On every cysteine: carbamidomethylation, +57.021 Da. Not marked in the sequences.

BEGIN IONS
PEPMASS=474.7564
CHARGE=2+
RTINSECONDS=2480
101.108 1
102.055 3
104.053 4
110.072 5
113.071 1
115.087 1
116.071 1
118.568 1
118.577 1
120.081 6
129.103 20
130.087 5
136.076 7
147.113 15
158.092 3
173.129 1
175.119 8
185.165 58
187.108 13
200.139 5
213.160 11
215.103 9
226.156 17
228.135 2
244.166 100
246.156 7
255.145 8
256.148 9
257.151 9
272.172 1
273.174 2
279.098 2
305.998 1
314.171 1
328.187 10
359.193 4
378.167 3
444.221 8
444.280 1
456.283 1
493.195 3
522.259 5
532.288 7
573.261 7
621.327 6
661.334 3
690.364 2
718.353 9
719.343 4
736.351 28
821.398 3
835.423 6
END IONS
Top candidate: LVDVYDPK [99%]
Formula: C44H69N9O14
Calculated monoisotopic mass: 947.4964 Da
Precursor mass error: +1.9 ppm
Intensity explained: 72%
Cleavages seen: 7 of 7
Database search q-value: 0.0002
Taxon: Clostridioides difficile
Precursor neutral mass: 947.498 Da
Ion assignments:
ion	m/z
y2	244.166
a2	185.165
y6	736.351
y1-H2O	129.103
y2-H2O	226.156
y1	147.113
int. VD-CO	187.108
b2	213.160
b3	328.187
int. VD	215.103
Y immonium	136.076
y5	621.327
y7	835.423
y1-NH3	130.087
y4	522.259
y3	359.193
int. DVY	378.167
int. DVYD	493.195
int. YD	279.098
K immonium	101.108
int. VDV	314.171

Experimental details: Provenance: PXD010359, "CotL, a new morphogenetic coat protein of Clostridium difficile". The sample material stems from Clostridioides difficile 630. The sample: strain: 630; material: spores; extract: total spore proteins, urea 8 M. Proteins were subjected to digestion with trypsin. Spectra were acquired by HCD fragmentation; the instrument was Q Exactive HF.